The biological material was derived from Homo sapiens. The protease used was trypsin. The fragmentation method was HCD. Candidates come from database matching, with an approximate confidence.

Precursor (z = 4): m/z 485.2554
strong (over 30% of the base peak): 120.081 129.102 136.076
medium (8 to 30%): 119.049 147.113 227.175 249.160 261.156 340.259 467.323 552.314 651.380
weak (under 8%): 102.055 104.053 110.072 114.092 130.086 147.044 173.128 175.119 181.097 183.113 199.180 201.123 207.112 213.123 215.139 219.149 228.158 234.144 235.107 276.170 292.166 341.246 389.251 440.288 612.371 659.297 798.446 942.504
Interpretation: YLDFKVTEGSFVYKGGK 0.90
Mods: none | Formula: C92H136N20O26 | Theoretical neutral mass: 1936.9935 Da | Error: -0.5 ppm | Bonds covered: 7 of 16 | Observed mass: 1936.992 Da | Residues the ladder does not order: Y1-E8, G9-S10
Ion assignments:
- y1, 147.11
- y3, 261.16
- y4, 389.25
- y5, 552.31
- y6, 651.38
- y7, 798.45
- y9, 942.50
- y1-H2O, 129.10
- y1-NH3, 130.09
- a2, 249.16
- int(VT-CO), 173.13
- int(VT-H2O), 183.11
- int(VT), 201.12
- int(SF-CO), 207.11
- int(SF), 235.11
- int(FK), 276.17
- int(YK), 292.17
- imm. E, 102.06
- imm. F, 120.08
- imm. Y, 136.08